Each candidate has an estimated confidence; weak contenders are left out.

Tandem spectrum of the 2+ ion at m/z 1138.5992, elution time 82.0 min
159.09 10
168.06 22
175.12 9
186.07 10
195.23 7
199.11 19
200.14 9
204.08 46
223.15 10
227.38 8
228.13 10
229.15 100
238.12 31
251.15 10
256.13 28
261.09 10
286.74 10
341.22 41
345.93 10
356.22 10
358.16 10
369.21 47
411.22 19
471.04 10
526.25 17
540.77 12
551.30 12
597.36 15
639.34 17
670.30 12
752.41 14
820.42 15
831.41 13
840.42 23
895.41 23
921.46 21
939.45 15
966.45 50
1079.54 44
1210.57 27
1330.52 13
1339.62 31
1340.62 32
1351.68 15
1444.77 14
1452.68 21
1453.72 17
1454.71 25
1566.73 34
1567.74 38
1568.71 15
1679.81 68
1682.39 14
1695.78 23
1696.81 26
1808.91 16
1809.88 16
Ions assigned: y2 (229.15), b15 (1679.81), b9 (966.45), LPTG internal (369.21), b10 (1079.54), LNL internal (341.22), b14 13C (1567.74), b14 (1566.73), b12 13C (1340.62), b12 (1339.62), PTG-H2O internal (238.12), PTG internal (256.13), b11 (1210.57), b15++ (840.42), b8 (895.41), b13 (1452.68), b17++ (939.45), y6 (597.36), b15-H2O++ (831.41), b12++ (670.30), b2 (251.15), a2 (223.15)
Assignment: HLEGLSEEAIMELNLPTGIPI
Certainty: very strong, 99%
Molecular formula: C101H166N24O33S
Calculated mass: 2275.1770 Da
Precursor error: +3.0 ppm
Bond coverage: 11 of 20
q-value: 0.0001
Cleavage: one end was not made by the enzyme
Residues the ladder does not order: H1-L2, E3-E8, P16-T17, G18-I19, P20-I21

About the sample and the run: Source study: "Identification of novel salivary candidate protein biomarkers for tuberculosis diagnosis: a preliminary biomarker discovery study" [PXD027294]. Source organism: Homo sapiens. The sample: material: saliva. The digestion used trypsin. Fragment spectra were generated by HCD and measured on Q Exactive.